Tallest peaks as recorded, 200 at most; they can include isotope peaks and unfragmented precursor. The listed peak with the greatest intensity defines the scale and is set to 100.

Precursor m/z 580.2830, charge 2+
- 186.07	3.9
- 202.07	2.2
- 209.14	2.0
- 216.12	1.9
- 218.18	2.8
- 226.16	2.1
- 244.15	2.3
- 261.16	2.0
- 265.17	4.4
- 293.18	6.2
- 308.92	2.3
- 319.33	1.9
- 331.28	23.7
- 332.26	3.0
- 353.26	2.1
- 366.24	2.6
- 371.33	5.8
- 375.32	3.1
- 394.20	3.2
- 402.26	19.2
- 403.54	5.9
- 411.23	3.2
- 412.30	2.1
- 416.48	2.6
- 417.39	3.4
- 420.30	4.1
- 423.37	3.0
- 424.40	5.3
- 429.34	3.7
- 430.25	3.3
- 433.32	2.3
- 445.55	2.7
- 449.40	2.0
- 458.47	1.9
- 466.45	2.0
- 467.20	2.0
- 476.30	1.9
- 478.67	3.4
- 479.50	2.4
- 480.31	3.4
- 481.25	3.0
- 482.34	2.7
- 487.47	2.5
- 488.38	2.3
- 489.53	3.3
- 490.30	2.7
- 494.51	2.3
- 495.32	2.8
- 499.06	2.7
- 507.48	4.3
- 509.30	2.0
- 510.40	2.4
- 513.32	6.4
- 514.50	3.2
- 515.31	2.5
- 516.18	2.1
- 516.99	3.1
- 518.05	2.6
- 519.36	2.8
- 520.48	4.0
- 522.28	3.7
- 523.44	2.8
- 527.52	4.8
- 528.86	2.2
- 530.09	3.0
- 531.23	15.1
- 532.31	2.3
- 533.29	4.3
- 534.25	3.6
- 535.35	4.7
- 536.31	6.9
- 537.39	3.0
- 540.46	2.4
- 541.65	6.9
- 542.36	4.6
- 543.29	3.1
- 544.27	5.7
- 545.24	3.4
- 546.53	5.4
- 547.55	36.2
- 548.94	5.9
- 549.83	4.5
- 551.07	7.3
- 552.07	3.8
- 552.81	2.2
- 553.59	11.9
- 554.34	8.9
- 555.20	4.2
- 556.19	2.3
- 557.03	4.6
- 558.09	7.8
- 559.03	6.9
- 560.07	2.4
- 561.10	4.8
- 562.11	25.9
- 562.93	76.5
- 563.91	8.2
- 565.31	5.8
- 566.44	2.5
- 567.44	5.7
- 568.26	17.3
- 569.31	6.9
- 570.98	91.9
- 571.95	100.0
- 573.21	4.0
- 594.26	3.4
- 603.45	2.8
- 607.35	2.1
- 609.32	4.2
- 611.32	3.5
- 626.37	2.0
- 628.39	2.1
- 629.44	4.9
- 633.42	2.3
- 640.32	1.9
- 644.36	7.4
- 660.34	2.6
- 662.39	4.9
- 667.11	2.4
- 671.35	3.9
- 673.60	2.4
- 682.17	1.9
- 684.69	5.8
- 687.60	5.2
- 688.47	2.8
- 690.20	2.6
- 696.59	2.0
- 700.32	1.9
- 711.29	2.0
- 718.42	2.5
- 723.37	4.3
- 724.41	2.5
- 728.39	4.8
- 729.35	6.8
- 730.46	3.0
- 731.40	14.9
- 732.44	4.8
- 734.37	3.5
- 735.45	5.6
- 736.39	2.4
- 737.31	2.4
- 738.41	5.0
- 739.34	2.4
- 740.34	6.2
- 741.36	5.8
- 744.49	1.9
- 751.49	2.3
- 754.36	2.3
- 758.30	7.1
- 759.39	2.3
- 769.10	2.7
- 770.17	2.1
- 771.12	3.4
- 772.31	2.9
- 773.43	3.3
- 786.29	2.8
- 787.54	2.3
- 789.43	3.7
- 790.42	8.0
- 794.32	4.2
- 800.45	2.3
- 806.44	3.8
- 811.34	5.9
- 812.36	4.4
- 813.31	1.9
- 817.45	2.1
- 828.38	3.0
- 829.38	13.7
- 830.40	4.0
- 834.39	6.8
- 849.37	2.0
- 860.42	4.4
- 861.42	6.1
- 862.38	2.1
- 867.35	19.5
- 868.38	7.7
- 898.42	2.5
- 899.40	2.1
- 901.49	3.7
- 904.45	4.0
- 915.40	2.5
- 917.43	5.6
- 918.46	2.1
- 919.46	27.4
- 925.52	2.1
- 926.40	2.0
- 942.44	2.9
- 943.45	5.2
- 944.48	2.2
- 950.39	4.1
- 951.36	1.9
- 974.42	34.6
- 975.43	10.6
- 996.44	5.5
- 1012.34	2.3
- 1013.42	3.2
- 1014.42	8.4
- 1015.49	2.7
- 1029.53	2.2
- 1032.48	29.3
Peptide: GQGGESLEAPSK
Match probability: 99%
Precursor mass error: -0.2 ppm
Share of listed intensity explained: 23%
Backbone bonds with an ion: 9 of 11
Order taken from the database: G1-Q2, P10-S11
Annotated peaks:
  570.98 precursor-H2O 2+
  974.42 y10
  331.28 y3
  402.26 y4
  531.23 y5
  731.40 y7
  829.38 b9
  975.43 y10 13C
  644.36 y6
  758.30 b8
  740.34 b8-H2O
  811.34 b9-H2O
  917.43 y9
  732.44 y7 13C
  860.42 y8
  830.40 b9 13C
  186.07 b2
  611.32 b7-H2O
  1013.42 b11
  532.31 y5 13C
  759.39 b8 13C
  918.46 y9 13C

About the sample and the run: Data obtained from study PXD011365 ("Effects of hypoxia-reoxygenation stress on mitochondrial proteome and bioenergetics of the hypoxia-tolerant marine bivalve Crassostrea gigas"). Taxonomy: Magallana gigas. Conditions of this sample: material: gill mitochondria; extract: phosphoprotein-enriched mitochondrial proteins. The digest was prepared with trypsin. Fragments were measured at unit resolution, so match them within 0.5 m/z.